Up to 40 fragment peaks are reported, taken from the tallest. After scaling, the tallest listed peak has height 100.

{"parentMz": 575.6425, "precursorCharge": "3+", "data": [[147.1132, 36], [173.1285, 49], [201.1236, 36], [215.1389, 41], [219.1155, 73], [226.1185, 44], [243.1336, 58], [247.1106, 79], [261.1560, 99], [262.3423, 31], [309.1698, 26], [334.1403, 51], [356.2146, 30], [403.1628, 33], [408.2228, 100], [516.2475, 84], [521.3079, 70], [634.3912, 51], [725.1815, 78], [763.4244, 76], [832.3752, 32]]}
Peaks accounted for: 147.1132 [y1 +K] | 261.1560 [y2 +N] | 408.2228 [y3 +F] | 521.3079 [y4 +L] | 634.3912 [y5 +I] | 763.4244 [y6 +E] | 247.1106 [b2 +M[+15.9949]V] | 334.1403 [b3 +S] | 403.1628 [b4-H2O] | 516.2475 [b5-H2O] | 219.1155 [a2] | 173.1285 [SI-CO internal] | 201.1236 [SI internal] | 215.1389 [LE-CO internal] | 243.1336 [LE internal] | 356.2146 [LEI internal]
Candidates:
* M[+15.9949]VSSIIDSLEILFNK | 99%
PTMs: oxidation on M1; Mass error: -0.6 ppm; Bonds covered: 8 of 14; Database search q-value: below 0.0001; From protein: Telomere-associated protein RIF1 (RIF1, Q5UIP0); Species: Homo sapiens; Order not shown by the fragments: M1-V2, S4-L9

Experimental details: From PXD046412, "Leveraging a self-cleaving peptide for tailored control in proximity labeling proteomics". Taxon: Homo sapiens. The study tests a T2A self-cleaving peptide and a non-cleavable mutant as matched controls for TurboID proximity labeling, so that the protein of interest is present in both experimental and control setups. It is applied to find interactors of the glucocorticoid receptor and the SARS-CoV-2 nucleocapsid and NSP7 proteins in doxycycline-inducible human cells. Experimental condition: material: cells; extract: streptavidin pull-down of biotinylated proteins. The digesting enzyme was trypsin. The instrument used was Q Exactive HF. The software merged each recognised isotope cluster into one peak at charge 1.